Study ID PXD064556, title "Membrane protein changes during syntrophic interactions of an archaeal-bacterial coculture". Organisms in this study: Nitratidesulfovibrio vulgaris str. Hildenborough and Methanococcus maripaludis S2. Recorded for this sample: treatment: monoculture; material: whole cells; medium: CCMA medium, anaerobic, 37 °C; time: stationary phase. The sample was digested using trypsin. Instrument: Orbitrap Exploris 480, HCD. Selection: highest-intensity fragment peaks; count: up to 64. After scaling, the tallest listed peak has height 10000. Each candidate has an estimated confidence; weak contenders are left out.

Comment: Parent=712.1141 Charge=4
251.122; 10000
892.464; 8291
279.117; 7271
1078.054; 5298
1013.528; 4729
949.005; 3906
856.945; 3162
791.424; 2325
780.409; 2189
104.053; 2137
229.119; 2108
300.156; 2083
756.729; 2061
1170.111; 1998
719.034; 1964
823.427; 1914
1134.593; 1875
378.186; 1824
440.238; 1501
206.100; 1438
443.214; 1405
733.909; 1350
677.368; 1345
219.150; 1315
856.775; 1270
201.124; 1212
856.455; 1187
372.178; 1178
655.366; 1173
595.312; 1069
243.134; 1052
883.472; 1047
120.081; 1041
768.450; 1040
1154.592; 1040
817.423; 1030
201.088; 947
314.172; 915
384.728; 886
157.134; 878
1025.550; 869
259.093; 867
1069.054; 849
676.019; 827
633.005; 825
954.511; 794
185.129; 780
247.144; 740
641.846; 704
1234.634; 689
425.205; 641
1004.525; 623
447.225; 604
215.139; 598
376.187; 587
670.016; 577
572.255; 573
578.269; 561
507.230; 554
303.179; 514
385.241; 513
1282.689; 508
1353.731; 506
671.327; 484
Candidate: MFVEALEEIAMDIAKEAADLSKHAGR
P(correct): 99%
Theoretical neutral mass: 2844.4150 Da
Bonds covered: 21 of 25
Protein: Archaeal histone A (HMmA, Q6M085)
Protein positions: 28-53
Neutral mass: 2844.427 Da
Assigned peaks:
a2 251.12
y17 2+ 892.46
b2 279.12
y20 2+ 1078.05
y19 2+ 1013.53
y18 2+ 949.01
y16 2+ 856.95
y15 2+ 791.42
y22 3+ 780.41
imm(M) 104.05
int VE 229.12
int VEA 300.16
y21 3+ 756.73
y22 2+ 1170.11
y20 3+ 719.03
y23 3+ 823.43
y21 2+ 1134.59
b3 378.19
y4 440.24
int EALE 443.21
y14 2+ 733.91
y13 2+ 677.37
int FV-CO 219.15
int LS 201.12
y24 3+ 856.46
int LEE 372.18
y6 655.37
y17 3+ 595.31
int LE 243.13
y8 883.47
imm(F) 120.08
y7 768.45
y11 1154.59
int EA 201.09
int EAL 314.17
y7 2+ 384.73
int AL-CO 157.13
y10 1025.55
int EE 259.09
y20-H2O 2+ 1069.05
y19 3+ 676.02
y18 3+ 633.01
y9 954.51
int AL 185.13
int FV 247.14
y12 2+ 641.85
y23 2+ 1234.63
y19-H2O 2+ 1004.53
int FVEA 447.23
int LE-CO 215.14
int FVE 376.19
b5 578.27
b4 507.23
y3 303.18
y12 1282.69
y13 1353.73